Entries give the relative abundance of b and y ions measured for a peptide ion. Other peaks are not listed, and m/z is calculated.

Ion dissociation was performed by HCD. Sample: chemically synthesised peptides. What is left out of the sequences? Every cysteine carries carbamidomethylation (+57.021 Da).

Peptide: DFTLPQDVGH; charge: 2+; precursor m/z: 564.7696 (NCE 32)
156.077 [6] "y1"
213.098 [9] "y2"
263.103 [27] "b2"
312.167 [8] "y3"
326.656 [20] "y6++"
364.150 [31] "b3"
383.198 [2] "y7++"
427.194 [9] "y4"
477.234 [1] "b4"
555.252 [3] "y5"
652.305 [100] "y6"
765.389 [11] "y7"
866.437 [10] "y8"

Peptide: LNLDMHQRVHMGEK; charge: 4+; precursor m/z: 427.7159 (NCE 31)
147.113 [35] "y1"
228.134 [28] "b2"
276.155 [6] "y2"
333.177 [23] "y3"
341.218 [2] "b3"
374.526 [12] "y9+++"
418.206 [28] "y10+++"
428.727 [6] "y7++"
456.548 [16] "y11+++"
464.217 [23] "y4"
492.756 [31] "y8++"
494.243 [31] "y12+++"
532.257 [5] "y13+++"
561.285 [55] "y9++"
601.276 [12] "y5"
626.806 [52] "y10++"
684.319 [100] "y11++"
700.345 [5] "y6"
740.861 [10] "y12++"
856.446 [6] "y7"
984.504 [6] "y8"

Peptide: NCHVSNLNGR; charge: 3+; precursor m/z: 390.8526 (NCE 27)
175.119 [14] "y1"
230.137 [4] "y4++"
232.140 [44] "y2"
256.108 [2] "b4++"
346.183 [100] "y3"
356.645 [2] "b6++"
412.140 [17] "b3"
448.738 [3] "y8++"
459.267 [23] "y4"
511.208 [14] "b4"
528.754 [4] "y9++"
573.310 [12] "y5"
598.240 [10] "b5"
660.342 [13] "y6"
712.283 [16] "b6"
759.411 [7] "y7"
825.367 [3] "b7"

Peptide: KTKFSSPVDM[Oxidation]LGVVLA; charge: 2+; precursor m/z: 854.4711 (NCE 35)
203.139 [84] "y2"
230.150 [32] "b2"
302.207 [12] "y3"
358.245 [18] "b3"
438.253 [5] "b8++"
495.766 [44] "b9++"
505.313 [17] "b4"
569.284 [78] "b10++"
592.345 [20] "b5"
625.826 [41] "b11++"
654.337 [100] "b12++"
679.377 [51] "b6"
703.871 [62] "b13++"
753.405 [13] "b14++"
776.430 [6] "b7"
875.499 [32] "b8"
932.512 [5] "y9"
990.525 [37] "b9"
1137.561 [22] "b10"
1250.645 [9] "b11"
1307.666 [14] "b12"
1406.735 [10] "b13"

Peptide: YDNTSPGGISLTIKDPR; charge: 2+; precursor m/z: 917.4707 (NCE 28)
175.119 [2] "y1"
272.172 [100] "y2"
279.098 [1] "b2"
387.199 [2] "y3"
393.140 [2] "b3"
494.188 [2] "b4"
515.294 [2] "y4"
581.220 [4] "b5"
627.364 [5] "y12++"
628.378 [1] "y5"
670.880 [2] "y13++"
721.404 [1] "y14++"
729.425 [3] "y6"
778.426 [6] "y15++"
835.939 [1] "y16++"
842.509 [1] "y7"
905.400 [1] "b9"
929.541 [6] "y8"
1042.625 [1] "y9"
1099.647 [1] "y10"
1105.516 [1] "b11"
1156.668 [2] "y11"
1206.564 [1] "b12"
1253.721 [23] "y12"
1340.753 [4] "y13"
1441.801 [1] "y14"
1562.770 [20] "b15"

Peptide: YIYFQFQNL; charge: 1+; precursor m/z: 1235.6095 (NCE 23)
246.145 [6] "y2"
277.155 [11] "b2"
374.203 [12] "y3"
440.218 [26] "b3"
521.272 [31] "y4"
587.286 [26] "b4"
649.330 [47] "y5"
715.345 [89] "b5"
796.399 [55] "y6"
862.413 [100] "b6"
959.462 [49] "y7"
990.472 [96] "b7"
1104.515 [62] "b8"

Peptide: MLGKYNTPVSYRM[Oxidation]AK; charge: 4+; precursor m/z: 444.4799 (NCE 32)
147.113 [16] "y1"
245.132 [15] "b2"
323.173 [7] "y8+++"
342.679 [2] "y5++"
386.195 [10] "y6++"
430.248 [1] "b4"
435.729 [10] "y7++"
484.255 [100] "y8++"
491.922 [20] "y12+++"
510.929 [45] "y13+++"
521.286 [7] "y4"
534.779 [34] "y9++"
548.624 [26] "y14+++"
591.800 [29] "y10++"
593.312 [2] "b5"
673.332 [78] "y11++"
684.350 [12] "y5"
737.380 [6] "y12++"
765.890 [16] "y13++"
771.382 [59] "y6"
870.450 [14] "y7"
967.503 [43] "y8"
1068.551 [6] "y9"
1182.594 [2] "y10"

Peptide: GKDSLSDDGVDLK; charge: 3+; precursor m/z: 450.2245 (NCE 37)
147.113 [63] "y1"
186.124 [24] "b2"
251.137 [1] "b5++"
260.197 [100] "y2"
294.653 [3] "b6++"
301.151 [19] "b3"
352.167 [3] "b7++"
375.224 [58] "y3"
388.183 [29] "b4"
474.292 [14] "y4"
501.267 [14] "b5"
531.314 [55] "y5"
588.299 [4] "b6"
646.341 [33] "y6"
703.326 [4] "b7"
761.368 [15] "y7"
848.400 [6] "y8"

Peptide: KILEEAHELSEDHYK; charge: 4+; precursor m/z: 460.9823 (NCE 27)
147.113 [14] "y1"
224.121 [19] "y3++"
242.186 [5] "b2"
281.635 [27] "y4++"
310.176 [18] "y2"
386.512 [24] "y9+++"
410.191 [31] "y10+++"
411.229 [12] "b7++"
446.214 [11] "y7++"
447.235 [15] "y3"
475.751 [15] "b8++"
484.313 [3] "b4"
510.735 [13] "y8++"
532.293 [15] "b9++"
533.914 [41] "y13+++"
562.262 [18] "y4"
565.606 [4] "b14+++"
571.609 [28] "y14+++"
575.809 [6] "b10++"
579.265 [26] "y9++"
613.356 [4] "b5"
614.783 [19] "y10++"
640.330 [4] "b11++"
679.305 [29] "y11++"
684.393 [11] "b6"
691.305 [10] "y5"
697.844 [6] "b12++"
743.826 [100] "y12++"
778.337 [24] "y6"
800.368 [54] "y13++"
891.421 [14] "y7"
1020.463 [7] "y8"